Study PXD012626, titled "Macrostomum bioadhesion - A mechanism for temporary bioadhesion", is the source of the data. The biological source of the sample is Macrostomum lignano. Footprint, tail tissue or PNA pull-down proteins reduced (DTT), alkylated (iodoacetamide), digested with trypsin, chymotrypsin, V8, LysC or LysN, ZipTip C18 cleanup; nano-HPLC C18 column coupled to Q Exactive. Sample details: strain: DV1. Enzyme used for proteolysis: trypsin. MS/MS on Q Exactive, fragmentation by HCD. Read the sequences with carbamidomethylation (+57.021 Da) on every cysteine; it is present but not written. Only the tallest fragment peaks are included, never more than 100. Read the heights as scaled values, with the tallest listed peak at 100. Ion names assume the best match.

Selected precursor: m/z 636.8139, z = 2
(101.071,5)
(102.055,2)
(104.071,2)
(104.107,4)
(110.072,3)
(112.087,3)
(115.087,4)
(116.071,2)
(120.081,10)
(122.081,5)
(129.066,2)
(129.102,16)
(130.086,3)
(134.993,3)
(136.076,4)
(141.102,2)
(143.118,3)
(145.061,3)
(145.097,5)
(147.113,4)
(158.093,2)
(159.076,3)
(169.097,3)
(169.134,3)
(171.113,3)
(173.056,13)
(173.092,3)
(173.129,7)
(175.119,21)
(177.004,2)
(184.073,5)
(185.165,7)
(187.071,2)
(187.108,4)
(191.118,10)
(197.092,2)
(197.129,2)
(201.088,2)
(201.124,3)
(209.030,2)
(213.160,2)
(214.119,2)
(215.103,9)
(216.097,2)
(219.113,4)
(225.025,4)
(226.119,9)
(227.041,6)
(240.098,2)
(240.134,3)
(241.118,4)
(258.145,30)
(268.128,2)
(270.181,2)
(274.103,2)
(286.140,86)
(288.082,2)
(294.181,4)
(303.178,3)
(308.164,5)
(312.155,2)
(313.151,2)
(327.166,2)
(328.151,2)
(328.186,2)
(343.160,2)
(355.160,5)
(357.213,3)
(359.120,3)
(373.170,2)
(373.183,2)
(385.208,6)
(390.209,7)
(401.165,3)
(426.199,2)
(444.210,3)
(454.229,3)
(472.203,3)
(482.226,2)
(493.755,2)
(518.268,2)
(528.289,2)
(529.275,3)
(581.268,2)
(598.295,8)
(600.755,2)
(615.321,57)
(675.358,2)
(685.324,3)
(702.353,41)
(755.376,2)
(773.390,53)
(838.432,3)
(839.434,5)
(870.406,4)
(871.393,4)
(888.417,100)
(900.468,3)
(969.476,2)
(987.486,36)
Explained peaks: 888.42 -> y8 | 286.14 -> b3 | 615.32 -> y5 | 773.39 -> y7 | 702.35 -> y6 | 987.49 -> y9 | 258.15 -> a3 | 175.12 -> y1 | 173.06 -> b2 | 215.10 -> VD internal | 226.12 -> PQ internal | 598.30 -> y5-NH3 | 390.21 -> y3 | 185.17 -> LV-CO internal | 385.21 -> b4 | 101.07 -> immonium Q | 870.41 -> y8-H2O | 871.39 -> y8-NH3 | 187.11 -> VD-CO internal | 159.08 -> AS internal | 171.11 -> GL internal | 303.18 -> y2 | 143.12 -> GL-CO internal | 112.09 -> immonium R-NH3 | 145.06 -> a2 | 685.32 -> y6-NH3 | 357.21 -> a4 | 158.09 -> y1-NH3 | 313.15 -> SPQ internal | 482.23 -> b5-H2O | 755.38 -> y7-H2O | 969.48 -> y9-H2O | 213.16 -> LV internal | 518.27 -> y4 | 187.07 -> DA internal | 270.18 -> GLV internal | 373.18 -> y3-NH3 | 216.10 -> QS internal | 268.13 -> b3-H2O | 328.19 -> LVD internal | 373.17 -> VDAS internal | 274.10 -> DAS internal
Possible peptides:
* DGLVDASPQSQR - secure, 99%
Molecular formula: C51H85N17O21
Calculated monoisotopic mass: 1271.6106 Da
Share of listed intensity explained: 73%
Backbone bonds with an ion: 10 of 11
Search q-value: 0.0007
Residues whose order the peaks leave open: D1-G2